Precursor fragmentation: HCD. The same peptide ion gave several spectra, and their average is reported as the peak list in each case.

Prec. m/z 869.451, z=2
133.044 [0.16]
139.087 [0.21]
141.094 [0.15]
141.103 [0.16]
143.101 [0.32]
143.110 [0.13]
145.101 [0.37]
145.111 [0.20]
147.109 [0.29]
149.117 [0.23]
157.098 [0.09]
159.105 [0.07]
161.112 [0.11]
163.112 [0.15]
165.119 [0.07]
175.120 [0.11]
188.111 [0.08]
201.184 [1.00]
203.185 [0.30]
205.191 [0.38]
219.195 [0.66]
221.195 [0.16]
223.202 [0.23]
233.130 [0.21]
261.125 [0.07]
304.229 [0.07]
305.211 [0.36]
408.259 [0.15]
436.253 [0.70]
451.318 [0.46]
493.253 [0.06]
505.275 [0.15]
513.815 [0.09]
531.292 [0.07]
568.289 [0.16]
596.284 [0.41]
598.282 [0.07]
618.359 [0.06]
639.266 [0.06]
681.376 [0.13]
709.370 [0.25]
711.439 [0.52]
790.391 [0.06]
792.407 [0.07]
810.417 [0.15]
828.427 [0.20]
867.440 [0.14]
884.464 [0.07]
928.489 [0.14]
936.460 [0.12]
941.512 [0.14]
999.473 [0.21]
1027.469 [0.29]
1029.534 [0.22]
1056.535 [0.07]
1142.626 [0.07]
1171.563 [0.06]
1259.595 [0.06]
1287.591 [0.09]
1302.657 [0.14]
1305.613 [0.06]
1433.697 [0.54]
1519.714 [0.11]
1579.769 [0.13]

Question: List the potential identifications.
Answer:
#1 [iTRAQ8plex]-MC[Carbamidomethyl]ITGC[Carbamidomethyl]PYK[iTRAQ8plex] | 99%

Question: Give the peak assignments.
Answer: 133.044 = imm C(cam); 305.211 = cleaved tag; 408.259 = a1; 436.253 = b1; 451.318 = y1; 568.289 = a2; 596.284 = b2; 681.376 = a3; 709.370 = b3; 711.439 = y3; 792.407 = b4-H2O; 810.417 = b4; 867.440 = b5; 928.489 = y5; 999.473 = a6; 1027.469 = b6; 1029.534 = y6; 1142.626 = y7; 1259.595 = a8; 1287.591 = b8; 1302.657 = y8

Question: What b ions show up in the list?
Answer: b1, b2, b3, b4, b5, b6 and b8.

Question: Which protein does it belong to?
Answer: Respiratory nitrate reductase 1 beta chain (narH, P11349), residues 222 to 230.

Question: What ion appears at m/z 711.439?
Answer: The ion y3 accounts for m/z 711.439: the last 3 residues (PYK), charge 1+.

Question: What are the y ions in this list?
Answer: y1, y3, y5, y6, y7 and y8.